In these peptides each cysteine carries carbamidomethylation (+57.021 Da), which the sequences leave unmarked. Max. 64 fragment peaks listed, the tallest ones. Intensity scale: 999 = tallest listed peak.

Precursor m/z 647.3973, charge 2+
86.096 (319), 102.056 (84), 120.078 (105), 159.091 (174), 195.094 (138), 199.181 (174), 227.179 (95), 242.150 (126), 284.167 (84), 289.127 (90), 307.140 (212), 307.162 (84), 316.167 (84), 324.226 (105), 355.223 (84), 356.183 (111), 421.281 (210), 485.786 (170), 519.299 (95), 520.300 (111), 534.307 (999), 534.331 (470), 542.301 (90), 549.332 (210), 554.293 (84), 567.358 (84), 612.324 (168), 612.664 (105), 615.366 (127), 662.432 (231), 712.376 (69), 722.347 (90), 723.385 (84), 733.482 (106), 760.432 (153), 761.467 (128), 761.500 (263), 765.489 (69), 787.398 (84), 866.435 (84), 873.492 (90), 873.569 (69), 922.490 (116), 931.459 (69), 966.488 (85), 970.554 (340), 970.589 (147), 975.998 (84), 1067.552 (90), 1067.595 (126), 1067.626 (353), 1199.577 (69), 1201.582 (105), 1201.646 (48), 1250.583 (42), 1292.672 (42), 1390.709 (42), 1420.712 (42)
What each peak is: 86.096 imm(L/I), 199.181 a2, 227.179 b2, 307.140 y2, 324.226 b3, 421.281 b4, 485.786 y8^2+, 519.299 y4, 534.307 y9^2+, 760.432 y6, 970.589 y8, 1067.626 y9
Top hit: LLPPLLQIVCK
Confidence in the match: confident, 99%
Modified residues: only the fixed ones | Elemental formula: C61H108N14O14S | Theoretical neutral mass: 1292.7890 Da | Precursor error: -6.9 ppm | Intensity explained: 36% | Bond coverage: 6 of 10 | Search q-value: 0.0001 | Protein match: Importin-4 (IPO4, Q8TEX9) | Protein's organism: Homo sapiens | Order taken from the database: L6-Q7, I8-V9, C10-K11

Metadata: organism=Homo sapiens. Experimental condition: strain: 201B7 induced pluripotent stem cell line (passage 32); material: cell lysate tryptic digest. Proteins were proteolysed with trypsin. Instrument = TripleTOF 5600.